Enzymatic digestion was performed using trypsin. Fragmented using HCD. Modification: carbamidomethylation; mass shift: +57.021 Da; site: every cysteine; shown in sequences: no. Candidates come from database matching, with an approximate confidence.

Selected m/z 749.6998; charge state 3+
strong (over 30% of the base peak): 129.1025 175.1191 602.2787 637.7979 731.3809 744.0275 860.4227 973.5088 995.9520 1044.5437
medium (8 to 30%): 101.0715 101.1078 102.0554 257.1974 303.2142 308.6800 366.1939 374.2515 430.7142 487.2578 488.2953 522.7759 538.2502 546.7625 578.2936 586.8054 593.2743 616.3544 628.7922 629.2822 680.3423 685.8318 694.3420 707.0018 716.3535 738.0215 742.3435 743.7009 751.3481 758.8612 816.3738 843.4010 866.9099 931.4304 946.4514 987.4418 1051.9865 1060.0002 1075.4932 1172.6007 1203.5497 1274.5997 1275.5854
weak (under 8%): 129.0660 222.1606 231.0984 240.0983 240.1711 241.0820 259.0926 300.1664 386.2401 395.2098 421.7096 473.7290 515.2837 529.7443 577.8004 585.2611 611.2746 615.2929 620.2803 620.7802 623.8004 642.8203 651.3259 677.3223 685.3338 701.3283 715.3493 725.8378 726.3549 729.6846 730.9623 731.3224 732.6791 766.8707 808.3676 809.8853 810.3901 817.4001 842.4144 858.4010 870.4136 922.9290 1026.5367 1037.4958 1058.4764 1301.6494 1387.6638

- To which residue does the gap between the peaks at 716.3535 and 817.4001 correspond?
  With a residue mass of 101.0477, threonine (T) matches the gap of 101.0466.

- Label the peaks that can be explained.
  y1 +R 175.1191, y2 +K 303.2142, y3 +A 374.2515, y4 +N 488.2953, y5 +Q 616.3544, y5^2 308.6800, y6 +D 731.3809, y6^2 366.1939, y7 +E 860.4227, y7^2 430.7142, y8 +L 973.5088, y8^2 487.2578, y9 +A 1044.5437, y9^2 522.7759, y10 +Q 1172.6007, y10^2 586.8054, y11 +E 1301.6494, y11^2 651.3259, y14^2 +STE 809.8853, y15^2 +N 866.9099, y16^2 +E 931.4304, y17^2 +E 995.9520, y18^2 +K 1060.0002, y18^3 707.0018, b2 +KK 257.1974, b2^2 129.1025, b3 +E 386.2401, b4 +E 515.2837, b6 +NS 716.3535, b7 +T 817.4001, b8 +E 946.4514, b8^2 473.7290, b9 +E 1075.4932, b9^2 538.2502, b10 +Q 1203.5497, b10^2 602.2787, b11^2 +A 637.7979, b12 +L 1387.6638, b12^2 694.3420, b13^2 +E 758.8612, b14^2 +D 816.3738, y5-NH3^2 300.1664, y7-H2O 842.4144, y7-NH3 843.4010, y7-H2O^2 421.7096, y9-H2O 1026.5367, y10-H2O^2 577.8004, y10-NH3^2 578.2936, y15-NH3^2 858.4010, y17-NH3^2 987.4418, b2-NH3 240.1711, b10-H2O^2 593.2743, b11-H2O^2 628.7922, b11-NH3^2 629.2822, b12-H2O^2 685.3338, b12-NH3^2 685.8318, a1 101.1078, parent-H2O^3 743.7009, parent-NH3^3 744.0275, int(TE) 231.0984, int(EE-H2O) 241.0820, int(EE) 259.0926, imm. Q 101.0715, imm. E 102.0554, y14^2 13C 810.3901

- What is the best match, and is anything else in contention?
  {"KKEENSTEEQALEDQNAKR": 0.99}